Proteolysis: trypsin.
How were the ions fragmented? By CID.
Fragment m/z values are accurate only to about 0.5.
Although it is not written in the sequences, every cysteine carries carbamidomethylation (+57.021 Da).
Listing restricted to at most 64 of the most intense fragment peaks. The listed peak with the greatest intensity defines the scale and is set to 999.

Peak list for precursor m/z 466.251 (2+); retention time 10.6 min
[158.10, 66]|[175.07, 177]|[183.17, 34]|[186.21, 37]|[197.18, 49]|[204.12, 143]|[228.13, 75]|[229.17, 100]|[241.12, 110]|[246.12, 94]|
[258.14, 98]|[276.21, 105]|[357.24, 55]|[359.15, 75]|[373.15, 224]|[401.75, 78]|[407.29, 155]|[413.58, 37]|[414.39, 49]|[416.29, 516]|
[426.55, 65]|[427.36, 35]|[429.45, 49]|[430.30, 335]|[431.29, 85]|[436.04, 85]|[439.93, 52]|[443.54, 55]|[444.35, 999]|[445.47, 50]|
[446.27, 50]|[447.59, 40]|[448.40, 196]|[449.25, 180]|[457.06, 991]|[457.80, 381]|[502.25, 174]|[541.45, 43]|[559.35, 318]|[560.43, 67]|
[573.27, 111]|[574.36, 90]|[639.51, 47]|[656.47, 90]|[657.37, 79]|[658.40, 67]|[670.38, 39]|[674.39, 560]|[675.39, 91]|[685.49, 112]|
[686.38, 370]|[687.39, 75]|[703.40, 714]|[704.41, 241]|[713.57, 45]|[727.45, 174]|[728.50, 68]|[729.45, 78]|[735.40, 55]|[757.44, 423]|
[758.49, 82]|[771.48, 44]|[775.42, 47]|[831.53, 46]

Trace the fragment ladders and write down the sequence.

The precursor ion at m/z 466.251 carries charge 2+, so its neutral mass is 930.487 Da.

Here is the y series, read from the C-terminus and starting from water plus a proton (19.018):
y1 175.07: +156.05 = R
y2 246.12: +71.05 = A
y3 359.15: +113.03 = L/I
y4 430.30: +71.15 = A
y5 559.35: +129.05 = E
y6 674.39: +115.04 = D
Interval from the last y ion to the full peptide (MH+): 257.10 = maybe A + W, or C(+57.02) + P, or E + K/Q, or R + T; order not shown

b series, N-terminal end first, starting from the mass of a proton (1.007):
b2 258.14: +257.13 = maybe A + W, or C(+57.02) + P, or E + K/Q, or R + T; order not shown
b3 373.15: +115.01 = D
b4 502.25: +129.10 = E
b5 573.27: +71.02 = A
b6 686.38: +113.11 = L/I
b7 757.44: +71.06 = A
The whole peptide (MH+ - H2O) lies 156.04 above the last b ion, matching R

Partial sequence: [257.13 Da]DEALAR. I and L are not distinguished.

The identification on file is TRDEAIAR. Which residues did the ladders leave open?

TR accounts for the 257.13 gap (calc. 257.149).
The peptide's calculated mass is 930.488 Da.

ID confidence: very high, 99%
Peak assignments:
y1 175.07
y2 246.12
y3 359.15
y4 430.30
y5 559.35
y6 674.39
b2 258.14
b3 373.15
b4 502.25
b5 573.27
b6 686.38
b7 757.44
y1-NH3 158.10
y2-H2O 228.13
y2-NH3 229.17
b2-NH3 241.12
a7 729.45
precursor-H2O++ 457.06
y4 13C 431.29
y5 13C 560.43
y6 13C 675.39
b6 13C 687.39
b7 13C 758.49